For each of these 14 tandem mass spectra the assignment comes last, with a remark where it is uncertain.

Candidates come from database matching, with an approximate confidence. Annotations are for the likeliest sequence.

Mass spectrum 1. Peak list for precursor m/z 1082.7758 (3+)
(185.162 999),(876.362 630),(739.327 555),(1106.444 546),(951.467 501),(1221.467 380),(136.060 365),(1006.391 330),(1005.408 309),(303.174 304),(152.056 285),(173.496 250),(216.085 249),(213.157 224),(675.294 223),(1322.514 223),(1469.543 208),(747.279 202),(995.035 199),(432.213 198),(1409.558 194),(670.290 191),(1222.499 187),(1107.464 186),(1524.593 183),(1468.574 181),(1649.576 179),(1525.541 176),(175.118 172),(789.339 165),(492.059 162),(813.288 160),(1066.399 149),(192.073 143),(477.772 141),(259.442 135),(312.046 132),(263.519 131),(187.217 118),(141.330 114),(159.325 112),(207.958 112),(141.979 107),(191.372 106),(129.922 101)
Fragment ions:
- 175.118: y(1)+ +R
- 303.174: y(2)+ +Q
- 432.213: y(3)+ +E
- 675.294: y(5)+ +NE
- 789.339: y(6)+ +N
- 876.362: y(7)+ +S
- 1005.408: y(8)+ +E
- 1106.444: y(9)+ +T
- 1221.467: y(10)+ +D
- 1322.514: y(11)+ +T
- 1409.558: y(12)+ +S
- 1524.593: y(13)+ +D
- 213.157: b(2)+ +LV
- 1468.574: y(26)-H3PO4++
- 951.467: b(9)-H3PO4+
- 185.162: a(2)+
- 1107.464: y(9)+ 13C
Call: LVPSEREAS[+79.9663]PSNSC[+57.0215]QDSTDTESNNEEQR
Estimated confidence: 75%
Lower-ranked matches: LVPS[+79.9663]EREASPSNSC[+57.0215]QDSTDTESNNEEQR (20%)
Too few site-determining ions to place the modification firmly.

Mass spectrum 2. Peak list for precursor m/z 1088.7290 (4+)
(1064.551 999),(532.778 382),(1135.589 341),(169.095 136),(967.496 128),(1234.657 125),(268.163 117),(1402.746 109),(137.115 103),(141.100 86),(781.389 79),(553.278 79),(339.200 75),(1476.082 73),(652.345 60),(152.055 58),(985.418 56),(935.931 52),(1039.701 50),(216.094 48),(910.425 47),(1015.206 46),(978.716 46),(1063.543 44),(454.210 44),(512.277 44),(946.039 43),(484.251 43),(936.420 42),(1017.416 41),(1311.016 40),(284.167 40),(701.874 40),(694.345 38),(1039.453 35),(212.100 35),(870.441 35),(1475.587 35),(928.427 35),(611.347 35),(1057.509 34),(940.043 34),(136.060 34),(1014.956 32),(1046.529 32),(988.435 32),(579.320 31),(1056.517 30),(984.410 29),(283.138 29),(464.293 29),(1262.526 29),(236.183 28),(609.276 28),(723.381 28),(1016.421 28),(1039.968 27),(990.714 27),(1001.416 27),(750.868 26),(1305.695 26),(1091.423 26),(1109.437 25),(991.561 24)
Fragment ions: nothing assigned
Call: unidentified

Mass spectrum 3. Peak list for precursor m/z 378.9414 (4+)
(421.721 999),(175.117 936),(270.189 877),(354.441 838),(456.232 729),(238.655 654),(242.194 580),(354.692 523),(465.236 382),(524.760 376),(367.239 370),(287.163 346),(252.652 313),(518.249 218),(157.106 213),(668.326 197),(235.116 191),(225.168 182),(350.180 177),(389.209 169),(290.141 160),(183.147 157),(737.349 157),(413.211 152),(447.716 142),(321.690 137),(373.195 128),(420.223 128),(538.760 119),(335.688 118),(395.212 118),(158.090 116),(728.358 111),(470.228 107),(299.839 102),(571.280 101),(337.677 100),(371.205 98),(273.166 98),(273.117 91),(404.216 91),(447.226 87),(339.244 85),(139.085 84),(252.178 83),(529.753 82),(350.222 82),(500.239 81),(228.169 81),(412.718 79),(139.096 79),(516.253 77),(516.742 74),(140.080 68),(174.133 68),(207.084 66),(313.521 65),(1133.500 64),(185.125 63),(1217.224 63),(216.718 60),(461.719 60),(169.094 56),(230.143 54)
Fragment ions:
- 175.117: y(1)+ +R
- 290.141: y(2)+ +D
- 389.209: y(3)+ +V
- 518.249: y(4)+ +E
- 337.677: y(5)++ +R
- 373.195: y(6)++ +A
- 421.721: y(7)++ +P
- 270.189: b(2)+ +RI
- 367.239: b(3)+ +P
- 252.652: b(4)++ +H
- 157.106: y(1)-H2O+
- 158.090: y(1)-NH3+
- 273.117: y(2)-NH3+
- 371.205: y(3)-H2O+
- 500.239: y(4)-H2O+
- 728.358: y(6)-NH3+
- 412.718: y(7)-H2O++
- 413.211: y(7)-NH3++
- 456.232: y(8)-H3PO4++
- 524.760: y(9)-H3PO4++
- 252.178: b(2)-H2O+
- 287.163: b(5)-H3PO4++
- 335.688: b(6)-H3PO4++
- 242.194: a(2)+
- 339.244: a(3)+
- 354.441: precursor-H3PO4++++
- 169.094: internal PA
- 235.116: internal PH
- 668.326: internal PAREVD
- 354.692: precursor-H3PO4++++ 13C
Call: RIPHS[+79.9663]PAREVDR
Estimated confidence: 99%

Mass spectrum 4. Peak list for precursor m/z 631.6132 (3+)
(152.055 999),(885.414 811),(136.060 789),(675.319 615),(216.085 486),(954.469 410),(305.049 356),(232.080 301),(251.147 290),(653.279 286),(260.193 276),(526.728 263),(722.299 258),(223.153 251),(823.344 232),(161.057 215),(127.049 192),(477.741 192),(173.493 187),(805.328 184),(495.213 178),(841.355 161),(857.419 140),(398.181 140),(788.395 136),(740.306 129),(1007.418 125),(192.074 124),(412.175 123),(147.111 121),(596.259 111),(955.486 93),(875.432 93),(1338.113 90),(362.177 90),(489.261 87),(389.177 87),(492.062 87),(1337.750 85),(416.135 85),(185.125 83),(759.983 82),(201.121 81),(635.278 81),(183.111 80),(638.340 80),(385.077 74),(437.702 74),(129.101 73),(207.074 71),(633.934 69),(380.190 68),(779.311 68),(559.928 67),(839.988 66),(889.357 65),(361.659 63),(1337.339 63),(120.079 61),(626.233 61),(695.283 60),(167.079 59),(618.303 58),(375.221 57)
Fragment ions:
- 147.111: y(1)+ +K
- 260.193: y(2)+ +L
- 375.221: y(3)+ +D
- 489.261: y(4)+ +N
- 618.303: y(5)+ +E
- 675.319: y(6)+ +G
- 788.395: y(7)+ +I
- 526.728: y(9)++ +PS[+79.9663]
- 251.147: b(2)+ +HI
- 380.190: b(3)+ +E
- 495.213: b(4)+ +D
- 596.259: b(5)+ +T
- 653.279: b(6)+ +G
- 740.306: b(7)+ +S
- 841.355: b(8)+ +T
- 129.101: y(1)-H2O+
- 857.419: y(8)-H3PO4+
- 954.469: y(9)-H3PO4+
- 477.741: y(9)-H3PO4++
- 362.177: b(3)-H2O+
- 722.299: b(7)-H2O+
- 823.344: b(8)-H2O+
- 412.175: b(8)-H2O++
- 1007.418: b(10)-H3PO4+
- 223.153: a(2)+
- 416.135: internal GEND
- 955.486: y(9)-H3PO4+ 13C
Call: HIEDTGSTPS[+79.9663]IGENDLK
Estimated confidence: 99%

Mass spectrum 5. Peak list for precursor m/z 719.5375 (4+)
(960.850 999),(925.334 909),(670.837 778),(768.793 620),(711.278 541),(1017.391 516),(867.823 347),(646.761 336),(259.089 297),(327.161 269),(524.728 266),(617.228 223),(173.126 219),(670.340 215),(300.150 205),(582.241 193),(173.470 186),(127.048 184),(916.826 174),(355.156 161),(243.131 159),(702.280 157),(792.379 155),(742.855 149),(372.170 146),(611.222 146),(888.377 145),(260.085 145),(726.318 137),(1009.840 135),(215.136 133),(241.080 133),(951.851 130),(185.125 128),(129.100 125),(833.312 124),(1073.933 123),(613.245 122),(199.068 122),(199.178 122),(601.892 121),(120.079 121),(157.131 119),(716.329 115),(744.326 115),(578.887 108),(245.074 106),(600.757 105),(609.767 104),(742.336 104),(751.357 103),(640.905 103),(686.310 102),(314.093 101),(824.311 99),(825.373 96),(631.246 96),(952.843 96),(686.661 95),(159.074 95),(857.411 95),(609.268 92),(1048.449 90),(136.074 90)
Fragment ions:
- 1048.449: y(8)+
- 524.728: y(8)++
- 582.241: y(9)++ +D
- 646.761: y(10)++ +E
- 711.278: y(11)++ +E
- 768.793: y(12)++ +D
- 833.312: y(13)++ +E
- 1009.840: y(16)++ +ADS[+79.9663]
- 260.085: b(3)+ +GDS
- 631.246: b(6)+ +IEE
- 744.326: b(7)+ +I
- 857.411: b(8)+ +L
- 702.280: y(11)-H2O++
- 824.311: y(13)-H2O++
- 867.823: y(14)-H3PO4++
- 925.334: y(15)-H3PO4++
- 960.850: y(16)-H3PO4++
- 1017.391: y(17)-H3PO4++
- 1073.933: y(18)-H3PO4++
- 355.156: b(4)-H2O+
- 726.318: b(7)-H2O+
- 716.329: a(7)+
- 157.131: internal LA-CO
- 185.125: internal LA
- 215.136: internal IE-CO
- 241.080: internal EE-H2O
- 243.131: internal IE
- 245.074: internal ED
- 259.089: internal EE
- 300.150: internal LAD
- 372.170: internal IEE
Call: GDSIEEILADS[+79.9663]EDEEDNEEEERSR
Estimated confidence: 99%

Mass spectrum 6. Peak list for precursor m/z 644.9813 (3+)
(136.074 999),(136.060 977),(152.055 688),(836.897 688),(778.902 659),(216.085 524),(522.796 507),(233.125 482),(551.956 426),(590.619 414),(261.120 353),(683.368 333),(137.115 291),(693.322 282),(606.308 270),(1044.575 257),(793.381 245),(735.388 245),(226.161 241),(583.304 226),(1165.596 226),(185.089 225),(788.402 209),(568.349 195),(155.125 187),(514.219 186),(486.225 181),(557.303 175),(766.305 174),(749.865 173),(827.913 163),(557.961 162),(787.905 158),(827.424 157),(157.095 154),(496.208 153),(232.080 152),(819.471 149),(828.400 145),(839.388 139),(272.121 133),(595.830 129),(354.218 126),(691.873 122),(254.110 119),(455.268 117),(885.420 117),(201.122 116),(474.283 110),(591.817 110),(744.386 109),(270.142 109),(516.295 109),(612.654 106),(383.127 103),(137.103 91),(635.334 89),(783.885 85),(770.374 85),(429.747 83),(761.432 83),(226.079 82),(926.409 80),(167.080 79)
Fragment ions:
- 155.125: y(1)+ +K[+8.0142]
- 226.161: y(2)+ +A
- 354.218: y(3)+ +Q
- 455.268: y(4)+ +T
- 568.349: y(5)+ +L
- 683.368: y(6)+ +D
- 819.471: y(7)+ +K[+8.0142]
- 1044.575: y(9)+ +PQ
- 522.796: y(9)++
- 693.322: y(12)++ +SSS[+79.9663]
- 749.865: y(13)++ +I
- 793.381: y(14)++ +S
- 836.897: y(15)++ +S
- 885.420: y(16)++ +P
- 590.619: y(16)+++
- 261.120: b(2)+ +YP
- 137.115: y(1)-H2O+
- 557.303: y(10)-H3PO4++
- 744.386: y(14)-H3PO4++
- 787.905: y(15)-H3PO4++
- 828.400: y(15)-NH3++
- 233.125: a(2)+
- 157.095: internal PS-CO
- 167.080: internal PS-H2O
- 185.089: internal PS
- 201.122: internal SI
- 254.110: internal PSS-H2O
- 272.121: internal PSS
- 136.074: immonium Y
- 788.402: y(15)-H3PO4++ 13C
Call: YPSSISSS[+79.9663]PQK[+8.0142]DLTQAK[+8.0142]
Estimated confidence: 90%

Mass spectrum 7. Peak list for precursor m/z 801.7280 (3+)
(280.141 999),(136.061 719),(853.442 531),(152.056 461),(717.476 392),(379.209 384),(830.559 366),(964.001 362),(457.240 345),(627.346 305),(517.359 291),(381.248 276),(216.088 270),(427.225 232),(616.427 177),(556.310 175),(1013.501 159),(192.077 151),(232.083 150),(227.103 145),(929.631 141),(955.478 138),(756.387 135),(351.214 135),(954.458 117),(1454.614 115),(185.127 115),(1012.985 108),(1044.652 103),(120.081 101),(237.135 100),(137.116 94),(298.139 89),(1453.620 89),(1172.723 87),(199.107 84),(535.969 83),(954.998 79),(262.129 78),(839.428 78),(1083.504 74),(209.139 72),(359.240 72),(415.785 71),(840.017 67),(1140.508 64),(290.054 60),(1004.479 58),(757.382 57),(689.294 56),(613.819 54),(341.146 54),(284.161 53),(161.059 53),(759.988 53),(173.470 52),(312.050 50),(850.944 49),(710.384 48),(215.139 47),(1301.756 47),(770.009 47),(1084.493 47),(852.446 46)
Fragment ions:
- 185.127: y(1)+ +R[+10.0083]
- 381.248: y(3)+ +PV
- 517.359: y(4)+ +K[+8.0142]
- 616.427: y(5)+ +V
- 717.476: y(6)+ +T
- 359.240: y(6)++
- 830.559: y(7)+ +L
- 415.785: y(7)++
- 929.631: y(8)+ +V
- 1044.652: y(9)+ +D
- 1172.723: y(10)+ +Q
- 1301.756: y(11)+ +E
- 1012.985: y(17)++
- 280.141: b(3)+ +AAH
- 379.209: b(4)+ +V
- 850.944: y(15)-H3PO4++
- 964.001: y(17)-H3PO4++
- 262.129: b(3)-H2O+
- 351.214: a(4)+
- 199.107: internal PE-CO
- 209.139: internal HV-CO
- 215.139: internal LT
- 227.103: internal PE
- 237.135: internal HV
- 341.146: internal PEN
- 1013.501: y(17)++ 13C
Call: AAHVPENS[+79.9663]DTEQDVLTVK[+8.0142]PVR[+10.0083]
Estimated confidence: 80%
Lower-ranked matches: AAHVPENSDT[+79.9663]EQDVLTVK[+8.0142]PVR[+10.0083] (20%)
Too few site-determining ions to place the modification firmly.

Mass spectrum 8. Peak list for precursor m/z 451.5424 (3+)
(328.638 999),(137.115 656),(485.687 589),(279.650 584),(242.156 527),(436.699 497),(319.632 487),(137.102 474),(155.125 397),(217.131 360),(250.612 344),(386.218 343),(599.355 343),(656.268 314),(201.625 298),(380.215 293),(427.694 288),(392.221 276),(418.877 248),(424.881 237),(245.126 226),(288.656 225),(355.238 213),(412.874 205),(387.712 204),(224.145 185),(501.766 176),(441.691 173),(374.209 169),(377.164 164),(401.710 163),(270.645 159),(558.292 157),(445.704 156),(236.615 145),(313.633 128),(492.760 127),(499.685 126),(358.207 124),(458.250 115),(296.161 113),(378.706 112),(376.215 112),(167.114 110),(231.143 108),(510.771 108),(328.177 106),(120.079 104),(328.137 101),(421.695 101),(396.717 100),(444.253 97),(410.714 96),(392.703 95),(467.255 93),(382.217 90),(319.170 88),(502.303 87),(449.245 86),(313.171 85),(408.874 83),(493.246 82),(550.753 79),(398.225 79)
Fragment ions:
- 155.125: y(1)+ +K[+8.0142]
- 242.156: y(2)+ +S
- 355.238: y(3)+ +L
- 502.303: y(4)+ +F
- 599.355: y(5)+ +P
- 167.114: b(2)++ +R[+10.0083]R[+10.0083]
- 250.612: b(3)++ +S[+79.9663]
- 499.685: b(7)++
- 137.115: y(1)-H2O+
- 224.145: y(2)-H2O+
- 201.625: b(3)-H3PO4++
- 656.268: b(5)-H3PO4+
- 328.638: b(5)-H3PO4++
- 377.164: b(6)-H3PO4++
- 550.753: b(9)-H3PO4++
- 418.877: precursor-H3PO4+++
- 358.207: internal PFL
- 120.079: immonium F
Call: R[+10.0083]R[+10.0083]S[+79.9663]SS[+79.9663]PFLSK[+8.0142]
Estimated confidence: 60%
Lower-ranked matches: R[+10.0083]R[+10.0083]S[+79.9663]S[+79.9663]SPFLSK[+8.0142] (25%); R[+10.0083]R[+10.0083]SS[+79.9663]S[+79.9663]PFLSK[+8.0142] (15%)
Too few site-determining ions to place the modification firmly.

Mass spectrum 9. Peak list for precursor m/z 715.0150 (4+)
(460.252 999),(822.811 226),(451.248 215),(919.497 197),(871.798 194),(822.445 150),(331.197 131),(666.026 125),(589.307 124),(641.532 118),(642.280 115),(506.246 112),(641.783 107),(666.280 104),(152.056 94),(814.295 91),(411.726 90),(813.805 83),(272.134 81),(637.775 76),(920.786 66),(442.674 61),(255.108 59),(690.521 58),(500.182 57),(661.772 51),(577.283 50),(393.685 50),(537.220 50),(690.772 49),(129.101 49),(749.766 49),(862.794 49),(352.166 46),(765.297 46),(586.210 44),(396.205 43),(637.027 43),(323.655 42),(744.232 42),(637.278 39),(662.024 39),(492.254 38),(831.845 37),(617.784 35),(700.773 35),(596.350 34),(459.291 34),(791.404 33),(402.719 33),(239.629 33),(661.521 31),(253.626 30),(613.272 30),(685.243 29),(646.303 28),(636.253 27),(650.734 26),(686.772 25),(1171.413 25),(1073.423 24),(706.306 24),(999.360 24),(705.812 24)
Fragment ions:
- 331.197: y(3)+ +PSK
- 459.291: y(4)+ +K
- 596.350: y(5)+ +H
- 822.445: y(7)+ +PE
- 411.726: y(7)++
- 919.497: y(8)+ +P
- 460.252: y(8)++
- 272.134: b(2)+ +DR
- 506.246: b(4)+ +PH
- 253.626: b(4)++
- 577.283: b(5)+ +A
- 129.101: y(1)-H2O+
- 402.719: y(7)-H2O++
- 451.248: y(8)-H2O++
- 255.108: b(2)-NH3+
- 646.303: b(6)-H3PO4+
- 323.655: b(6)-H3PO4++
- 442.674: b(8)-H3PO4++
- 999.360: b(9)-H3PO4+
- 500.182: b(9)-H3PO4++
- 1171.413: b(11)-H3PO4+
- 586.210: b(11)-H3PO4++
- 650.734: b(12)-H3PO4++
- 920.786: b(16)-H3PO4++
- 690.521: precursor-H3PO4++++
- 492.254: internal PEHK
- 589.307: internal PPEHK
- 690.772: precursor-H3PO4++++ 13C
Call: DRPHAS[+79.9663]GT[+79.9663]DGDES[+79.9663]EEDPPEHKPSK
Estimated confidence: 99%

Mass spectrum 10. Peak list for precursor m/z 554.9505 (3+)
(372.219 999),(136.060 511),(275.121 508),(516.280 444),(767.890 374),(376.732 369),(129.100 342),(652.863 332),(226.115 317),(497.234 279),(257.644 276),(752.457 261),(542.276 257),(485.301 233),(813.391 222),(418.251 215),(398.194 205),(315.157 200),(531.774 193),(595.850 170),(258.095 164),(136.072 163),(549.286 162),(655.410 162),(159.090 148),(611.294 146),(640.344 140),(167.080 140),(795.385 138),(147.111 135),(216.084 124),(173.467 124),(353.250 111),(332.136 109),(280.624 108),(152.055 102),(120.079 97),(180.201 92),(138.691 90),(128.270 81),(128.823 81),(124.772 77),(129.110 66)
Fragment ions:
- 147.111: y(1)+ +K
- 372.219: y(3)+ +PQ
- 485.301: y(4)+ +I
- 655.410: y(6)+ +GI
- 752.457: y(7)+ +P
- 376.732: y(7)++
- 275.121: b(2)+ +HH
- 542.276: b(5)+ +GPI
- 315.157: b(6)++ +S
- 129.100: y(1)-H2O+
- 418.251: y(8)-H3PO4++
- 611.294: b(6)-H2O+
- 813.391: b(8)-H3PO4+
- 226.115: internal PQ
Call: HHGPISTT[+79.9663]PGIIPQK
Estimated confidence: 50%
Lower-ranked matches: HHGPIS[+79.9663]TTPGIIPQK (25%); HHGPIST[+79.9663]TPGIIPQK (25%)
Too few site-determining ions to place the modification firmly.

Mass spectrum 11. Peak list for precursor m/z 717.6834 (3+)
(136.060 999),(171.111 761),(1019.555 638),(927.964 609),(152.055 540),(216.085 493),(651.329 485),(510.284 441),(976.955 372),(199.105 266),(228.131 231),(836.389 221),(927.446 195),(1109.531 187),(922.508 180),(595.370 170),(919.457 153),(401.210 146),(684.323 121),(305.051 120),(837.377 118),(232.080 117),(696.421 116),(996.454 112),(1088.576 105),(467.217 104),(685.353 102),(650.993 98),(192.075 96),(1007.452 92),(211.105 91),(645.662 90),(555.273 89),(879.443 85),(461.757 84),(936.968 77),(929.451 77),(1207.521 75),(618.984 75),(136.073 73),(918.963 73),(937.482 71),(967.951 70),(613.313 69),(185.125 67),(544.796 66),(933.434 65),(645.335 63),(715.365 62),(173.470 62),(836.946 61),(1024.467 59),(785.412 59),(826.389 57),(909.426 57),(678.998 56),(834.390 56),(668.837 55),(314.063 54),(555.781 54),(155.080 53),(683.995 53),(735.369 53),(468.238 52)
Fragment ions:
- 185.125: y(1)+ +R[+10.0083]
- 595.370: y(5)+
- 696.421: y(6)+ +T
- 922.508: y(8)+ +PE
- 461.757: y(8)++
- 1019.555: y(9)+ +P
- 510.284: y(9)++
- 834.390: y(15)++
- 976.955: y(18)++ +PST
- 683.995: y(19)+++ +P
- 199.105: b(2)+ +TP
- 933.434: b(18)++
- 1088.576: y(10)-H3PO4+
- 544.796: y(10)-H3PO4++
- 613.313: y(11)-H3PO4++
- 685.353: y(13)-H3PO4++
- 785.412: y(15)-H3PO4++
- 879.443: y(17)-H3PO4++
- 927.964: y(18)-H3PO4++
- 967.951: y(18)-H2O++
- 171.111: a(2)+
- 684.323: y(19)+++ 13C
Call: TPPSTTVGSHS[+79.9663]PPETPVLTR[+10.0083]
Estimated confidence: 95%

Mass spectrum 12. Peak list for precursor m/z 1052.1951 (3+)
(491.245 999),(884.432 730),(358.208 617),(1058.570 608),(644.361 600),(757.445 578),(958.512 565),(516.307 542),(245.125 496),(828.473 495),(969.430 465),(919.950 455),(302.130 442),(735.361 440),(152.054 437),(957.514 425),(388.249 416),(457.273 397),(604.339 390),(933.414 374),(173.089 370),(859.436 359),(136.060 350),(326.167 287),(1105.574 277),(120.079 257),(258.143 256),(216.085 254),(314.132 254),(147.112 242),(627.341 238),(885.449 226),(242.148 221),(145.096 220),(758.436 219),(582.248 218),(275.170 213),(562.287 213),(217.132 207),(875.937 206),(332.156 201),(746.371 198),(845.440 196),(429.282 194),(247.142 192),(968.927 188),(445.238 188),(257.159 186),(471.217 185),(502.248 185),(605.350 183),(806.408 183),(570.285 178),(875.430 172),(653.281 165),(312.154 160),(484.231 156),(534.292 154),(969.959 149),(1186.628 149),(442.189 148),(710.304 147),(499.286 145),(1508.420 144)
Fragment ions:
- 147.112: y(1)+ +K
- 275.170: y(2)+ +Q
- 388.249: y(3)+ +L
- 516.307: y(4)+ +Q
- 644.361: y(5)+ +Q
- 757.445: y(6)+ +L
- 828.473: y(7)+ +A
- 957.514: y(8)+ +E
- 1058.570: y(9)+ +T
- 1186.628: y(10)+ +Q
- 933.414: y(16)++
- 968.927: y(17)++ +A
- 173.089: b(2)+ +TA
- 302.130: b(3)+ +E
- 502.248: b(5)+ +LS
- 746.371: b(7)+ +PF
- 859.436: b(8)+ +I
- 958.512: b(9)+ +V
- 1105.574: b(10)+ +F
- 257.159: y(2)-H2O+
- 258.143: y(2)-NH3+
- 499.286: y(4)-NH3+
- 627.341: y(5)-NH3+
- 884.432: y(16)-H3PO4++
- 919.950: y(17)-H3PO4++
- 484.231: b(5)-H2O+
- 145.096: a(2)+
- 217.132: internal PF-CO
- 242.148: internal LQ
- 245.125: internal PF
- 247.142: internal VF
- 332.156: internal SPF
- 358.208: internal PFI
- 445.238: internal LSPF
- 457.273: internal PFIV
- 604.339: internal PFIVF
- 120.079: immonium F
- 605.350: internal PFIVF 13C
Call: TAELSPFIVFIAPT[+79.9663]DQGTQTEALQQLQK
Estimated confidence: 75%
Lower-ranked matches: TAELSPFIVFIAPTDQGT[+79.9663]QTEALQQLQK (25%)
Too few site-determining ions to place the modification firmly.

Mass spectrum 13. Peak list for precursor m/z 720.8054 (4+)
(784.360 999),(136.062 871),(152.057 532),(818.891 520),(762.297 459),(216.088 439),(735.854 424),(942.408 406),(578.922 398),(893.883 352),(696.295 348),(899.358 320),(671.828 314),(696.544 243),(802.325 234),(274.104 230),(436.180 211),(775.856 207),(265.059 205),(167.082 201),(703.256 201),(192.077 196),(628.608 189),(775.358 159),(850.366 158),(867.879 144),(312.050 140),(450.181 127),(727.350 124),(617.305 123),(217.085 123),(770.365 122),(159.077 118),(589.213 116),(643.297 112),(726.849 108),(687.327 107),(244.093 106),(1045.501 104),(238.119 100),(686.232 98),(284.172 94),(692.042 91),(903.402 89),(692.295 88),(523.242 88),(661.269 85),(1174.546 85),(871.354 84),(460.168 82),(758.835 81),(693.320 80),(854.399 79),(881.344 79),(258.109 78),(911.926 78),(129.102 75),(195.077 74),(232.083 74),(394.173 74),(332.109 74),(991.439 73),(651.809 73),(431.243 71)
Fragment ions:
- 284.172: y(2)+ +HK
- 431.243: y(3)+ +F
- 617.305: y(5)+ +GE
- 1045.501: y(9)+
- 1174.546: y(10)+ +E
- 651.809: y(11)++ +Q
- 687.327: y(12)++ +A
- 735.854: y(13)++ +P
- 867.879: y(15)++ +PS[+79.9663]
- 578.922: y(15)+++
- 903.402: y(16)++ +A
- 850.366: y(23)+++
- 217.085: b(2)+ +TD
- 332.109: b(3)+ +D
- 460.168: b(4)+ +Q
- 589.213: b(5)+ +E
- 703.256: b(6)+ +N
- 802.325: b(7)+ +V
- 129.102: y(1)-H2O+
- 643.297: y(11)-NH3++
- 726.849: y(13)-H2O++
- 770.365: y(14)-H3PO4++
- 818.891: y(15)-H3PO4++
- 854.399: y(16)-H3PO4++
- 911.926: y(17)-H3PO4++
- 686.232: b(6)-NH3+
- 871.354: b(8)-H2O+
- 258.109: internal ADA
- 274.104: internal SAD
- 727.350: y(13)-H2O++ 13C
Call: TDDQENVSADAPS[+79.9663]PAQENGEKGEFHK
Estimated confidence: 99%

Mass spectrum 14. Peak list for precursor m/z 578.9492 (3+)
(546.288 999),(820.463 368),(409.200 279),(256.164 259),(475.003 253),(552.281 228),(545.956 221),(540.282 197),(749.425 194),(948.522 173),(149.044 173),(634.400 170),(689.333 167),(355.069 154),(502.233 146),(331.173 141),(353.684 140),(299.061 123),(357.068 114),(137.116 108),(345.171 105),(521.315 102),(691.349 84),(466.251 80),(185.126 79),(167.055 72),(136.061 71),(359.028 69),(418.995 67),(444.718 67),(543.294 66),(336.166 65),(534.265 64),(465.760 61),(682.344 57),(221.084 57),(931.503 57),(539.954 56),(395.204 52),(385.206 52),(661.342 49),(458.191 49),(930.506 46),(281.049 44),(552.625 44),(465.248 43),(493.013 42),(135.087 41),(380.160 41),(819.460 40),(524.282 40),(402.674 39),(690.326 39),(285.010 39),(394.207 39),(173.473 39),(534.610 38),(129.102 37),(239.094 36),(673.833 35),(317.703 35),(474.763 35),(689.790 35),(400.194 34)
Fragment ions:
- 185.126: y(1)+ +R[+10.0083]
- 256.164: y(2)+ +A
- 385.206: y(3)+ +E
- 521.315: y(4)+ +K[+8.0142]
- 634.400: y(5)+ +I
- 317.703: y(5)++
- 749.425: y(6)+ +D
- 820.463: y(7)+ +A
- 948.522: y(8)+ +Q
- 474.763: y(8)++
- 543.294: y(9)++ +H
- 458.191: b(8)++
- 930.506: y(8)-H2O+
- 465.760: y(8)-H2O++
- 466.251: y(8)-NH3++
- 394.207: b(4)-H3PO4+
- 465.248: b(5)-H3PO4+
- 689.333: b(7)-H3PO4+
- 345.171: b(7)-H3PO4++
- 409.200: b(8)-H3PO4++
- 444.718: b(9)-H3PO4++
- 502.233: b(10)-H3PO4++
- 691.349: b(13)-H3PO4++
- 546.288: precursor-H3PO4+++
- 690.326: b(7)-H3PO4+ 13C
Call: R[+10.0083]SAS[+79.9663]ASHQADIK[+8.0142]EAR[+10.0083]
Estimated confidence: 50%
Lower-ranked matches: R[+10.0083]S[+79.9663]ASASHQADIK[+8.0142]EAR[+10.0083] (40%); R[+10.0083]SASAS[+79.9663]HQADIK[+8.0142]EAR[+10.0083] (5%)
Too few site-determining ions to place the modification firmly.

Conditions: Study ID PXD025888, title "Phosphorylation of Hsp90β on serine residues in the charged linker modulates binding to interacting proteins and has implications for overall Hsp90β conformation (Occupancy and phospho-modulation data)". Source species: Homo sapiens. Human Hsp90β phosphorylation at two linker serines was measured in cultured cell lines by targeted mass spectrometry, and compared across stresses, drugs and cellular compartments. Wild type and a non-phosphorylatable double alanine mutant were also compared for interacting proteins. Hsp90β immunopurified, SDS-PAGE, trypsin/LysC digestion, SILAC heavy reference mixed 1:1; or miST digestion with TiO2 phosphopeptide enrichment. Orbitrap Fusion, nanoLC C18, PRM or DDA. The mass spectrometer was Orbitrap Fusion.